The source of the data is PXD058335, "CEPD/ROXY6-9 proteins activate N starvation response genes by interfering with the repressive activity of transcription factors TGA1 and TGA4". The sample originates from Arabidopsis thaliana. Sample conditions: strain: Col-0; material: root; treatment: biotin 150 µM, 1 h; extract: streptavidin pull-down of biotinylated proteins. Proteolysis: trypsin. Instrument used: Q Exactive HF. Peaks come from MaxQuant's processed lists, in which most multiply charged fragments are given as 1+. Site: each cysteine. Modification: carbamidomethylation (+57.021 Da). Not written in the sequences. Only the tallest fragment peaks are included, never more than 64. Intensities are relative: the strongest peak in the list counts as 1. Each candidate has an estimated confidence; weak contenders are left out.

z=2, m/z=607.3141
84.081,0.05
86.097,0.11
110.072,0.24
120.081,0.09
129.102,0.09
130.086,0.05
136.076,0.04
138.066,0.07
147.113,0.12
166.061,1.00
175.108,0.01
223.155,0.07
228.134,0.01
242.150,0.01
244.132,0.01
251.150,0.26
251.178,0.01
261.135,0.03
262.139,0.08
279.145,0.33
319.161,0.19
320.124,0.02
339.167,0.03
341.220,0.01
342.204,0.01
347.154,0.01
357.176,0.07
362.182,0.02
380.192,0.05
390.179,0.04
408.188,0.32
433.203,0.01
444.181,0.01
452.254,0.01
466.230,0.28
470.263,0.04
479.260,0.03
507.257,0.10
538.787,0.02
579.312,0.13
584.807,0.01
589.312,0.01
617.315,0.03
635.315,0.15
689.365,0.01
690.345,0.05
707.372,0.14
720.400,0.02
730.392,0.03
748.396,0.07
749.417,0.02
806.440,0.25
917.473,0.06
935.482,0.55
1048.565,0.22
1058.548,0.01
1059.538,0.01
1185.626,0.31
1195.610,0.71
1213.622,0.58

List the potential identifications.
(+27.99)-HIEVQIFGDK
Match confidence: 90%

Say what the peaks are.
147.113 → y1 +K
262.139 → y2 +D
319.161 → y3 +G
466.230 → y4 +F
579.312 → y5 +I
707.372 → y6 +Q
806.440 → y7 +V
935.482 → y8 +E
1048.565 → y9 +I
166.061 → b1 +(+27.99)-H
279.145 → b2 +I
408.188 → b3 +E
507.257 → b4 +V
635.315 → b5 +Q
748.396 → b6 +I
129.102 → y1-H2O
130.086 → y1-NH3
244.132 → y2-H2O
689.365 → y6-H2O
690.345 → y6-NH3
917.473 → y8-H2O
261.135 → b2-H2O
390.179 → b3-H2O
730.392 → b6-H2O
138.066 → a1
251.150 → a2
380.192 → a3
479.260 → a4
720.400 → a6
1213.622 → precursor
228.134 → internal VQ
242.150 → internal QI
320.124 → internal FGD
339.167 → internal EVQ-H2O
341.220 → internal VQI
342.204 → internal IEV
357.176 → internal EVQ
470.263 → internal IEVQ
84.081 → K-NH3 immonium
86.097 → L/I immonium
110.072 → H immonium
120.081 → F immonium